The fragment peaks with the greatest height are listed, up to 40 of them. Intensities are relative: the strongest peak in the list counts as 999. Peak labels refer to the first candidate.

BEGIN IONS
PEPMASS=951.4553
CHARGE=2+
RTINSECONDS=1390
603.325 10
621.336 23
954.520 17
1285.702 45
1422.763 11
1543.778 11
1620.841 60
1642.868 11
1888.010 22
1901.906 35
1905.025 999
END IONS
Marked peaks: 1901.906 is p
Peptide: GTMATTVGGLPC[Carbamidomethyl]QAWSHK
Posterior probability: 0.60

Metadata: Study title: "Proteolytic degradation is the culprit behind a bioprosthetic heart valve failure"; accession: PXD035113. Species of origin: Homo sapiens. Peptides were produced with trypsin as the protease. The mass spectrometer was maXis.